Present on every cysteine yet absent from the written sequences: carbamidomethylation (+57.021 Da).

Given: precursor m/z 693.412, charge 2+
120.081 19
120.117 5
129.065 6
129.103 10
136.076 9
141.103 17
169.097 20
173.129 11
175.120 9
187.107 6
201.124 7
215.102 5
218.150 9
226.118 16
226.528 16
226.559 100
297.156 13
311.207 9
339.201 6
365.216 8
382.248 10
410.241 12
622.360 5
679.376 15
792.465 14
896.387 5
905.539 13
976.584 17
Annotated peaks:
- imm(F), 120.08
- internal-AG, 129.07
- y1-H2O, 129.10
- a2, 141.10
- b2, 169.10
- y2-NH3, 201.12
- y2, 218.15
- internal-PAG, 226.12
- b4, 297.16
- internal-PAGI, 339.20
- y3, 365.22
- a5, 382.25
- b5, 410.24
- y6, 622.36
- y7, 679.38
- y8, 792.47
- y9, 905.54
- y10, 976.58
Best match: APAGIAILGSGIFAK (confidence 99%)
Modifications: none; Elemental formula: C65H108N16O17; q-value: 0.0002; Order taken from the database: A1-P2, A3-G4, S10-I12, A14-K15

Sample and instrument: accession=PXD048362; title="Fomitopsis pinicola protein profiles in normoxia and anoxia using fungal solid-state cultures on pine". Sample origin: Fomitopsis pinicola. The peptides come from proteins digested with trypsin. Spectra were acquired on Orbitrap Exploris 480.